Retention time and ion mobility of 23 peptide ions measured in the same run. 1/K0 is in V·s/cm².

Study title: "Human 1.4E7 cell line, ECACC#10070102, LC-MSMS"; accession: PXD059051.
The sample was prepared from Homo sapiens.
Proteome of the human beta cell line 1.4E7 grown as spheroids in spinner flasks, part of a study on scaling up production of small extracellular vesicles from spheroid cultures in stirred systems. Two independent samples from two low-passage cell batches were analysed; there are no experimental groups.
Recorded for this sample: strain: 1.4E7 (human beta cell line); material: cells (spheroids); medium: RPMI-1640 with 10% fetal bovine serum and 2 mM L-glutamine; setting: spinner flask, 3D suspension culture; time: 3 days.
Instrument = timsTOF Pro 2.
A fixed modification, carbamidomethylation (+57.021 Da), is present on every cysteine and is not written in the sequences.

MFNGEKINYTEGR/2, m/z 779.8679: 17.1 min, 1/K0 1.028
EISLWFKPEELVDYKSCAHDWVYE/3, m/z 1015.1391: 40.9 min, 1/K0 1.149
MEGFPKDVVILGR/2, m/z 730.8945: 32.4 min, 1/K0 0.993
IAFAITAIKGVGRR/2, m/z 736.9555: 28.5 min, 1/K0 1.062
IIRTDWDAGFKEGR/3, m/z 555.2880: 21.7 min, 1/K0 0.857
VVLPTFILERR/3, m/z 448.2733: 36.1 min, 1/K0 0.770
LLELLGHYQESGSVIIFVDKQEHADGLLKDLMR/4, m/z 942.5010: 41.8 min, 1/K0 1.139
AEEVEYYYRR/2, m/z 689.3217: 15.2 min, 1/K0 0.967
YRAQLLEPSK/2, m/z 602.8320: 14.4 min, 1/K0 0.888
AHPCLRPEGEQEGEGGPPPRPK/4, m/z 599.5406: 9.2 min, 1/K0 0.862
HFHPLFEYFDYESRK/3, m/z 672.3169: 31.6 min, 1/K0 0.911
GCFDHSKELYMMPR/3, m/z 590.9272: 22.4 min, 1/K0 0.842
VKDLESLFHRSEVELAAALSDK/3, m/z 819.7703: 40.8 min, 1/K0 0.959
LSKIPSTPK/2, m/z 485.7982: 9.4 min, 1/K0 0.845
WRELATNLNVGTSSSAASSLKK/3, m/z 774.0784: 23.1 min, 1/K0 1.025
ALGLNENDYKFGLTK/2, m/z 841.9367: 29.2 min, 1/K0 1.121
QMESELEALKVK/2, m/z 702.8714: 24.4 min, 1/K0 0.994
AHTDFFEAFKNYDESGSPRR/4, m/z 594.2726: 29.1 min, 1/K0 0.860
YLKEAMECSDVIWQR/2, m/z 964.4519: 28.4 min, 1/K0 1.145
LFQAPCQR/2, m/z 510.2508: 14.6 min, 1/K0 0.811
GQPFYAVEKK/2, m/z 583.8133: 14.0 min, 1/K0 0.913
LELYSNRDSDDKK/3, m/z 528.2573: 9.9 min, 1/K0 0.774
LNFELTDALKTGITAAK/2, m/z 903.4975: 36.4 min, 1/K0 1.187